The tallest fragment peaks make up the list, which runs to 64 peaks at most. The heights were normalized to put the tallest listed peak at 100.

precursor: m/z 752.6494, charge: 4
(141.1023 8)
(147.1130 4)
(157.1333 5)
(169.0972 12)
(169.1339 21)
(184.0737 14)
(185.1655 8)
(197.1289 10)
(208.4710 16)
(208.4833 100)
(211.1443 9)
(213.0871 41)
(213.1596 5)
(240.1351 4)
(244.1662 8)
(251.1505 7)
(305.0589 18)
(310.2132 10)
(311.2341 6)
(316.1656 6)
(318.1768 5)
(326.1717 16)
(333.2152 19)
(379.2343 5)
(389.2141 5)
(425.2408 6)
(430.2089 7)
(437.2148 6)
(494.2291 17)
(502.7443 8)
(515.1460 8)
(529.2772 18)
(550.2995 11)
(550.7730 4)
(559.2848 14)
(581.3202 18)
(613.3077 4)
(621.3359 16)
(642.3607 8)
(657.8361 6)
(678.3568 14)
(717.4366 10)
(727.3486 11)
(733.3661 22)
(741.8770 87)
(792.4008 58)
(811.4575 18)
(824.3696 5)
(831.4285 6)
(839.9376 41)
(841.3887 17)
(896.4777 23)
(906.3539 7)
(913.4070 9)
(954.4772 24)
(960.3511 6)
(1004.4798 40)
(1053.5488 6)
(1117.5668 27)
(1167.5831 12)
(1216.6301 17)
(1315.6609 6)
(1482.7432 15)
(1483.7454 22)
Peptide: HIADLAGNPDLVLPVPAFNVINGGSHAGNK
Posterior probability: 0.99
Formula: C134H211N39O40; Calculated monoisotopic mass: 3006.5676 Da; Precursor error: +0.3 ppm; Residues whose order the peaks leave open: H1-I2, A3-D4, P9-D10, P14-V15, P16-A17, S25-H26, G28-N29
Assigned peaks:
y1: 147.1130
y3: 318.1768
y4: 389.2141
y6: 613.3077
y8: 727.3486
y9: 841.3887
y10: 954.4772
y11: 1053.5488
y12: 1167.5831
y13²⁺: 657.8361
y15: 1482.7432
y15²⁺: 741.8770
y17²⁺: 839.9376
y18²⁺: 896.4777
b2: 251.1505
b4: 437.2148
b5: 550.2995
b6: 621.3359
b7: 678.3568
b8: 792.4008
b10: 1004.4798
b10²⁺: 502.7443
b11: 1117.5668
b11²⁺: 559.2848
b12: 1216.6301
y9-NH3: 824.3696
y15-NH3²⁺: 733.3661
y17-NH3²⁺: 831.4285
b10-NH3²⁺: 494.2291
b11-NH3²⁺: 550.7730
int PA-CO: 141.1023
int PA: 169.0972
int PV-CO: 169.1339
int LV-CO: 185.1655
int PV: 197.1289
int LP: 211.1443
int PD: 213.0871
int LV: 213.1596
int VLP: 310.2132
int PAF: 316.1656
int PDL: 326.1717
int PDLV: 425.2408
int PAFN: 430.2089
int PAFNV: 529.2772
int PAFNVI: 642.3607
y15+i: 1483.7454

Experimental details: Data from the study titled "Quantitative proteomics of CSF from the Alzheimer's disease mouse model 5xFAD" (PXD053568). Species: Mus musculus. Sample conditions: material: cerebrospinal fluid. Proteins were proteolysed with trypsin. Fragmentation by HCD; spectra measured on Q Exactive HF.